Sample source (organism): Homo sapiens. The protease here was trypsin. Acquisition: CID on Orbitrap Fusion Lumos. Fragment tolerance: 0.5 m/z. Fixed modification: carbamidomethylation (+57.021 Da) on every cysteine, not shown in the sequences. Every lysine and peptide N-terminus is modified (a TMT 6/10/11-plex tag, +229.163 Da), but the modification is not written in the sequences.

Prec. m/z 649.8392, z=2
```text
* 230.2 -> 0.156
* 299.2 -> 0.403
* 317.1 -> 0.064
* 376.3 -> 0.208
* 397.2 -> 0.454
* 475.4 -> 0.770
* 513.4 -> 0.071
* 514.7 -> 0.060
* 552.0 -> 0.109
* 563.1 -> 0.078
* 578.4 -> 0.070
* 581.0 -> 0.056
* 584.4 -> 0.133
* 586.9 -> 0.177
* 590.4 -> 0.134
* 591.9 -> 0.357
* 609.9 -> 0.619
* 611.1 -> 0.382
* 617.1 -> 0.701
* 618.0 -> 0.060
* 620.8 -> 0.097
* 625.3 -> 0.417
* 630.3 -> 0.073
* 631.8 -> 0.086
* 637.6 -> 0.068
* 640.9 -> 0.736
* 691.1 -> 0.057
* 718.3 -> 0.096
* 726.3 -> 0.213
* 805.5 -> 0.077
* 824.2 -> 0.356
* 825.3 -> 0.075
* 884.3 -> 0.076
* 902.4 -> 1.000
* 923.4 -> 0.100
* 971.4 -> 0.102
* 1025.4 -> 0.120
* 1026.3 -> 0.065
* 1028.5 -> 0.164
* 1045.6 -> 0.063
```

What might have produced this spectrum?
S[Phospho]PSQDVK
Conf.: near certain

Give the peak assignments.
902.4: y6, 475.4: y2, 640.9: prec-H2O++, 397.2: b1, 824.2: b5, 726.3: b5-H3PO4, 376.3: y1, 590.4: y3, 923.4: b6, 718.3: y4, 563.1: b3-H2O, 805.5: y5, 884.3: y6-H2O, 691.1: b4-H2O, 581.0: b3

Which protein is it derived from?
Zinc finger MIZ domain-containing protein 1 (ZMIZ1, Q9ULJ6), residues 531 to 537 (other genes whose proteins hold it: 1).

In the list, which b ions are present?
b1, b3, b5 and b6.

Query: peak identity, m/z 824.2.
The signal at m/z 824.2 is annotated b5: the first 5 residues (SPSQD), charge 1+.